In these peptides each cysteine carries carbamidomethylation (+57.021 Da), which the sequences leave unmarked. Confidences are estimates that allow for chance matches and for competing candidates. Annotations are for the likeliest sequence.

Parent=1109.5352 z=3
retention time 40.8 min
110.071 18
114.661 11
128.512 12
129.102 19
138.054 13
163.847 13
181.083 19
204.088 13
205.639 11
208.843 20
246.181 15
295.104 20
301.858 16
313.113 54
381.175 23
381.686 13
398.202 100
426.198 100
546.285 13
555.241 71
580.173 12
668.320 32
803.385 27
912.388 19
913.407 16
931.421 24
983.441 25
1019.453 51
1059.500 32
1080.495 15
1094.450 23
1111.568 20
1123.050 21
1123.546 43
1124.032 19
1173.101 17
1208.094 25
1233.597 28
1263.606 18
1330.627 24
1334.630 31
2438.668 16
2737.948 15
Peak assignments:
Imm-H	110.07
y1-H2O	129.10
y2	246.18
b3-H2O	295.10
b3	313.11
a4	398.20
b4	426.20
y5	546.29
b5	555.24
b6	668.32
y7	803.39
b8	912.39
b18-H2O++	931.42
b9	983.44
y9	1019.45
y21++	1123.05
y21++ iso1	1123.55
y23++	1208.09
y11	1233.60
y24-H2O++	1263.61
y12	1334.63
Match: [Gln->pyro-Glu]-QSNIELDEAVKPSSSHSSLTTITDEQGNEVK (90%)
Calculated mass: 3325.5798 Da; Error: +1.2 ppm; Bonds covered: 13 of 30; Observed mass: 3325.584 Da

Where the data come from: The protease used was trypsin. The measurements used Q Exactive as the mass spectrometer and HCD for fragmentation.